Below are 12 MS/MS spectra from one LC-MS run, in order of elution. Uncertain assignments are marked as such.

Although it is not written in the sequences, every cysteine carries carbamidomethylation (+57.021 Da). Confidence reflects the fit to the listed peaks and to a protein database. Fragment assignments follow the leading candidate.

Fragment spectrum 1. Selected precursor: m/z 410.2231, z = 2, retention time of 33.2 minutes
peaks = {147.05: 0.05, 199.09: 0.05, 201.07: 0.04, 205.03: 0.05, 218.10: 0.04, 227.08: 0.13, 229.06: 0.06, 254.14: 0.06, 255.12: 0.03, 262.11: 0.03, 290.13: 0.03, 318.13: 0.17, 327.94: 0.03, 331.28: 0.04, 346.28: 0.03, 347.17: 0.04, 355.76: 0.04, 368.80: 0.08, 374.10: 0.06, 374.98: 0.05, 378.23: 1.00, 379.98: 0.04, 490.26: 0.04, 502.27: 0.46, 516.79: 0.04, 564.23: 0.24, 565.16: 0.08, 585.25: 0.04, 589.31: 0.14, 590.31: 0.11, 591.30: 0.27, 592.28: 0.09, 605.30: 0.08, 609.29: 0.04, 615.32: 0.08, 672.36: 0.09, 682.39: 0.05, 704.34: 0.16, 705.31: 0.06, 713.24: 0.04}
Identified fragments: y1 147.05, y2-NH3 201.07, b2 205.03, y2 218.10, a3 290.13, b3 318.13, y3 331.28, a4 347.17, y5 502.27, b6-NH3 585.25, y6 615.32, y7 672.36
Best hit: M[Oxidation]GIGNIAK
Posterior probability: 98%
Alternatives: -
Calculated mass: 818.4320 Da
Backbone bonds with an ion: 6 of 7
Source protein: Phosphopentomutase (DeoB, Q601I1)
Residues: 98-105

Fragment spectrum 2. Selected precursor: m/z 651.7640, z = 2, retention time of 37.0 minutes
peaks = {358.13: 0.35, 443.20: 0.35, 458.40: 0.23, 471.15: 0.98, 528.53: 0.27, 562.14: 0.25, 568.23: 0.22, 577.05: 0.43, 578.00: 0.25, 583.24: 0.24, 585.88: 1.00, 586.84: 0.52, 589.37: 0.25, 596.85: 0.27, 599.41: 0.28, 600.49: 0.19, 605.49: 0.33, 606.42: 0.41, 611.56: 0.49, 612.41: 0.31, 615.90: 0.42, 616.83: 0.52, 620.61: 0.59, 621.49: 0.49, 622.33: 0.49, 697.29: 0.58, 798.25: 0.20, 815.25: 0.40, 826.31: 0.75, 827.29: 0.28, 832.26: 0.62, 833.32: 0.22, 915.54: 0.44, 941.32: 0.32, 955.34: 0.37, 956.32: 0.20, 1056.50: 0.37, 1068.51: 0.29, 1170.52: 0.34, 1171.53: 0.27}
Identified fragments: b3 358.13, a4 443.20, b4 471.15, b5 568.23, b10++ 585.88, b6 697.29, b7 826.31, b7 iso1 827.29, y7 832.26, y7 iso1 833.32, b8 941.32, b9 1056.50, b10 1170.52, b10 iso1 1171.53
Best hit: YGHLPEEDDNN
Posterior probability: 95%
Alternatives: -
Calculated mass: 1301.5160 Da
Backbone bonds with an ion: 8 of 10
Source protein: Uncharacterized protein (mhp024, Q602C6)
Residues: 263-273

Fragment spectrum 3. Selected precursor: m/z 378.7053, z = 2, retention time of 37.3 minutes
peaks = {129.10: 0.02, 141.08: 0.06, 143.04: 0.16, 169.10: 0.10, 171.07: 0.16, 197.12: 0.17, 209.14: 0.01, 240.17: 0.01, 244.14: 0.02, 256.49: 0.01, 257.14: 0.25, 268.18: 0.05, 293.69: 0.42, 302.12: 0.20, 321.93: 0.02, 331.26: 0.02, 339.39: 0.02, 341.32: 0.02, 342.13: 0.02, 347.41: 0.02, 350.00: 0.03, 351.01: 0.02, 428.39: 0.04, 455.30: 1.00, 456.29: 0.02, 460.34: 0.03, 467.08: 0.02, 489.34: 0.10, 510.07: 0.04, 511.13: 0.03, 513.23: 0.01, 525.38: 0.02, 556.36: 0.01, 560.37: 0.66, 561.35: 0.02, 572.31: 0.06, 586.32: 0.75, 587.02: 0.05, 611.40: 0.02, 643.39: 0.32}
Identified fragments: a2 143.04, b2 171.07, y5++ 293.69, b3 302.12, y4 455.30, y4 iso1 456.29, y5 586.32
Best hit: GLMPNPK
Posterior probability: 60%
Alternatives: -

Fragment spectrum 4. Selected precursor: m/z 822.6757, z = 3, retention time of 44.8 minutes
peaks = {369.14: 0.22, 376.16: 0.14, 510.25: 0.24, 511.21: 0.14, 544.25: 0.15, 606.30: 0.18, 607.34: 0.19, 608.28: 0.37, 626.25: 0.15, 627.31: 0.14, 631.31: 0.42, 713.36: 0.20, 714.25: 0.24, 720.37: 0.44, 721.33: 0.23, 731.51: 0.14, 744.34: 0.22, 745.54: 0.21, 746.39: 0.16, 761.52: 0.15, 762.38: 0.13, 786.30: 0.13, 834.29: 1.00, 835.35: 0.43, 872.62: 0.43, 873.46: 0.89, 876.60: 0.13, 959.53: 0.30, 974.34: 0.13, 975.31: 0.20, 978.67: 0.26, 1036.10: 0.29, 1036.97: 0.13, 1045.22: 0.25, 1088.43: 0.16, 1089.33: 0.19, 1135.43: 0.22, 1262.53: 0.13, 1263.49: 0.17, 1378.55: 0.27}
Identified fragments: none
Best hit: unknown

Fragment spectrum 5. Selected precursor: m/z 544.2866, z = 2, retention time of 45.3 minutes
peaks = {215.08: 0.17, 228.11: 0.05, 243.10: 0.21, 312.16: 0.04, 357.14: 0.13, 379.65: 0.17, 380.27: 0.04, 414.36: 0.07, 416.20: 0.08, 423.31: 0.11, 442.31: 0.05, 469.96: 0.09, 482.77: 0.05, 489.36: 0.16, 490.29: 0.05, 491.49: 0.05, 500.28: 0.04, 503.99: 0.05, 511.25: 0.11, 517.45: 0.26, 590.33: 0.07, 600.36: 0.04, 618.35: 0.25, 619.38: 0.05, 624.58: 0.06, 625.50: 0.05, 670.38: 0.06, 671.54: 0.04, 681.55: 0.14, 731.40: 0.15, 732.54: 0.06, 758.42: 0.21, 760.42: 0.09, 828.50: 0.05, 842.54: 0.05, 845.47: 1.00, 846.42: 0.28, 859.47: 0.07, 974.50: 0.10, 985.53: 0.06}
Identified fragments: a2 215.08, y2-H2O 228.11, b2 243.10, b3 357.14, y7++ 423.31, a4 442.31, y4 489.36, y4 iso1 490.29, y5-H2O 600.36, y5 618.35, y5 iso1 619.38, y6 731.40, y6 iso1 732.54, y7-NH3 828.50, b7 842.54, y7 845.47, y7 iso1 846.42, y8 974.50
Best hit: IENLENEVK
Posterior probability: 98%
Alternatives: -
Calculated mass: 1086.5557 Da
Backbone bonds with an ion: 6 of 8
Source protein: ATP-dependent serine proteinase, heat shock protein (clpB, Q601C4)
Residues: 289-297

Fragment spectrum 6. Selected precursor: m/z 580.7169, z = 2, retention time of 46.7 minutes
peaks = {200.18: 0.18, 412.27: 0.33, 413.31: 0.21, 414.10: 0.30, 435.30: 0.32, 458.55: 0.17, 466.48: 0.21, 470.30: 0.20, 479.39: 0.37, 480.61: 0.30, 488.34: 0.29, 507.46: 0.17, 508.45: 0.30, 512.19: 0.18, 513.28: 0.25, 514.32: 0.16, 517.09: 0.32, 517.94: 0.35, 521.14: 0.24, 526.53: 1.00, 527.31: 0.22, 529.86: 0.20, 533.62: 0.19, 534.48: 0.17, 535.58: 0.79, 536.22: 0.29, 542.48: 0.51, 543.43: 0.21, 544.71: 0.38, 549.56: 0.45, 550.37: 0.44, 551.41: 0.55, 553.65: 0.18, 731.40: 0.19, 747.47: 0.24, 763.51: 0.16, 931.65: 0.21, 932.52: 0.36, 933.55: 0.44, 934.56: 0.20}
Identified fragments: none
Best hit: no confident match

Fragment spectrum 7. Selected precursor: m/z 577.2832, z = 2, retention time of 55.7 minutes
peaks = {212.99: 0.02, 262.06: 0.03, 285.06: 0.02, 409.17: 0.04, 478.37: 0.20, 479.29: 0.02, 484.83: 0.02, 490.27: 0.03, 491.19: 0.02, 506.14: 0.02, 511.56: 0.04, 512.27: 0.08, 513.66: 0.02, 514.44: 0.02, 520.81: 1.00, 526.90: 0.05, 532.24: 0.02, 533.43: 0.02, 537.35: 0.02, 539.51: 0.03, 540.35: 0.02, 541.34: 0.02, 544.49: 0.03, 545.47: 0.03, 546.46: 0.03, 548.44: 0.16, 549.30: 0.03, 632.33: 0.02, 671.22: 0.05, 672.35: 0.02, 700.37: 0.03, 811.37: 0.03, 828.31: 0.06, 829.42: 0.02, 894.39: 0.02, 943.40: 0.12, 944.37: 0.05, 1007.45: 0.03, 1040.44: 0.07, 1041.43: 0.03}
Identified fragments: y2 262.06, y3 409.17, y8++ 520.81, y5 700.37, y6-NH3 811.37, y6 828.31, y6 iso1 829.42, y7 943.40, y7 iso1 944.37, b8 1007.45, y8 1040.44, y8 iso1 1041.43
Best hit: LPDQQYFDK
Posterior probability: 90%
Alternatives: -
Calculated mass: 1152.5451 Da
Backbone bonds with an ion: 7 of 8
Source protein: Lipoprotein (mhp379, Q600S5)
Residues: 88-96

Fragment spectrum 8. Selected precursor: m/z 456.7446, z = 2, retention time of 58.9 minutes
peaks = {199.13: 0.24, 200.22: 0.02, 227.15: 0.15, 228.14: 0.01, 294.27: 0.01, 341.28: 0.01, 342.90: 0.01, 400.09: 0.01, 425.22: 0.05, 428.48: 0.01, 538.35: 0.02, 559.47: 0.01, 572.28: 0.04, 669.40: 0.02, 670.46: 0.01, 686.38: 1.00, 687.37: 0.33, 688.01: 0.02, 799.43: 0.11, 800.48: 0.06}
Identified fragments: a2 199.13, b2 227.15, y2 294.27, b3 341.28, y4 572.28, y5 686.38, y5 iso1 687.37, y6 799.43, y6 iso1 800.48
Best hit: IINDYFK
Posterior probability: 80%
Alternatives: -

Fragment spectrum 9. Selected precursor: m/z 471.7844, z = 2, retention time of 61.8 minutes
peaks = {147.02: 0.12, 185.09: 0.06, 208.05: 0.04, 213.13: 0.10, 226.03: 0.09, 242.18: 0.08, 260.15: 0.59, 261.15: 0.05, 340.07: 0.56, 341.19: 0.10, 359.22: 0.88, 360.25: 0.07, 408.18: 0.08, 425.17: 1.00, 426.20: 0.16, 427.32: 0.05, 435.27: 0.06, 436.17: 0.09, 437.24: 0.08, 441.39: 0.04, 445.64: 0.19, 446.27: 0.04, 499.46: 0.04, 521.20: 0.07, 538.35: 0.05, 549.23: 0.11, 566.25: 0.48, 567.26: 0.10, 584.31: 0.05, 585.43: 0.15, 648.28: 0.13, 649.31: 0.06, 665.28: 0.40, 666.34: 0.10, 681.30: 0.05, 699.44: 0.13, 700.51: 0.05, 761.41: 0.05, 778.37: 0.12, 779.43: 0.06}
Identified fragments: y1 147.02, b2-H2O 226.03, y2-H2O 242.18, y2 260.15, b3-H2O 340.07, y3 359.22, y3 iso1 360.25, b5-H2O 566.25, b5 584.31, y5 585.43, b6-H2O 665.28, y6 699.44, y6 iso1 700.51, b7-H2O 778.37
Best hit: ENNLLVLK
Posterior probability: 90%
Alternatives: -
Calculated mass: 941.5546 Da
Backbone bonds with an ion: 5 of 7
Source protein: Large ribosomal subunit protein uL3 (rplC, Q601L5)
Residues: 183-190

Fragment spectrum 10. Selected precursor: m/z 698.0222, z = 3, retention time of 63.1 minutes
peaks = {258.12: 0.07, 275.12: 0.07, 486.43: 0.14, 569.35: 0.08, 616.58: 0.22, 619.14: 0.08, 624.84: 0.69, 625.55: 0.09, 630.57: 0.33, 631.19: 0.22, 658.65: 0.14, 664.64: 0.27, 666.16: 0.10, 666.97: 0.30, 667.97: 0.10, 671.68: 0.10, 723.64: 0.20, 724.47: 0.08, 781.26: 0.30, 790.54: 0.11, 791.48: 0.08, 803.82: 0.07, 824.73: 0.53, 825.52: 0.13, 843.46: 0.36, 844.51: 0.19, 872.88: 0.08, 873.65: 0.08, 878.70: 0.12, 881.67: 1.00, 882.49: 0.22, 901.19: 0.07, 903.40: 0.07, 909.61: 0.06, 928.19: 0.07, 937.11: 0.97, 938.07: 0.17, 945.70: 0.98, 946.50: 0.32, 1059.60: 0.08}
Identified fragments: y2-NH3 258.12, y2 275.12, y10++ or b11-H2O++ 616.58, b11++ 625.55, y11++ 666.97, y12++ 723.64, y13++ 781.26, y14++ 824.73, y7 843.46, y7 iso1 844.51, y15++ 881.67, b16++ 909.61, y16++ 945.70
Best hit: TTQNSDITFIKPENLDQK
Posterior probability: 99%
Alternatives: -
Calculated mass: 2091.0484 Da
Backbone bonds with an ion: 8 of 17
Source protein: Uncharacterized protein (mhp108, Q601U3)
Residues: 754-771

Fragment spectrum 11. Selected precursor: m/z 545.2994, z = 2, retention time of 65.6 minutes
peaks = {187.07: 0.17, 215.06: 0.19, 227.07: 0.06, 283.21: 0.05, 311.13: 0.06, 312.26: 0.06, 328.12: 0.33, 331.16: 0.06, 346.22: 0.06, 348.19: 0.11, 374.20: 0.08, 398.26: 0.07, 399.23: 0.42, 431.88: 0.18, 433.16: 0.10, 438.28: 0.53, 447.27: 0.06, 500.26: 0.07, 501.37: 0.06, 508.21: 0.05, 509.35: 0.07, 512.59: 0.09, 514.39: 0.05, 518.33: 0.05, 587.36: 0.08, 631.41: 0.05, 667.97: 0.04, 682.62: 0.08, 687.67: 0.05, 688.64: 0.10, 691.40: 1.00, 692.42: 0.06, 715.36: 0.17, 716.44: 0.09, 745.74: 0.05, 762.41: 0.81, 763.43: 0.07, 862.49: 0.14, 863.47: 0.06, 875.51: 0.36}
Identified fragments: a2 187.07, b2 215.06, b3-NH3 311.13, b3 328.12, y3-NH3 331.16, y6++ 346.22, y3 348.19, b4 399.23, y8++ 438.28, y4 447.27, a5 518.33, y6 691.40, y6 iso1 692.42, y7 762.41, y7 iso1 763.43, y8 875.51
Best hit: DVIAFPVNSK
Posterior probability: 90%
Alternatives: -
Calculated mass: 1088.5866 Da
Backbone bonds with an ion: 5 of 9
Source protein: Aspartate--tRNA ligase (aspS, Q601R4)
Residues: 532-541

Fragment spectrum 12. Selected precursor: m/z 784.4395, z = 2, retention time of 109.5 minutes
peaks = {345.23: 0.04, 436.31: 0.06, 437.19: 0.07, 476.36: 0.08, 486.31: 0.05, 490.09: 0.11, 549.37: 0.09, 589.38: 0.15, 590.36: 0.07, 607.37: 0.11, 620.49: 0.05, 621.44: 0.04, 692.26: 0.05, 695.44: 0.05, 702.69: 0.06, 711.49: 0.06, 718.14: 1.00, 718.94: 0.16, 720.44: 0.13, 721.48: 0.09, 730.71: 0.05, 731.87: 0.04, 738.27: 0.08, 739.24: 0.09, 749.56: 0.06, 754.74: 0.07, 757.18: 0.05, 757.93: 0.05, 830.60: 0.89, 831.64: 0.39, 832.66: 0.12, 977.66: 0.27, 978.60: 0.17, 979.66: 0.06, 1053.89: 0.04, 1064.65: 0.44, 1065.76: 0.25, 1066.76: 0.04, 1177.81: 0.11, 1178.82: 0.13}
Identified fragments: y3 436.31, a5 476.36, b5-H2O 486.31, y4 549.37, y10++ 589.38, y5 620.49, b7-H2O 720.44, y7 830.60, y7 iso1 831.64, y8 977.66, y8 iso1 978.60, y9 1064.65, y9 iso1 1065.76, y10 1177.81
Best hit: FGSVISFPLAINFR
Posterior probability: 90%
Alternatives: -
Calculated mass: 1566.8558 Da
Backbone bonds with an ion: 7 of 13
Source protein: Uncharacterized protein (mhp487, Q600G8)
Residues: 65-78

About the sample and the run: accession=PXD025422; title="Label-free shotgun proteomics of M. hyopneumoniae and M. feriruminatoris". Organisms in this study: Mesomycoplasma hyopneumoniae 232 and Mycoplasma feriruminatoris. Protease for the digest: trypsin. Spectra were acquired by CID fragmentation; the instrument was LTQ Orbitrap Velos. Low-resolution MS/MS; allow 0.5 m/z on fragment masses.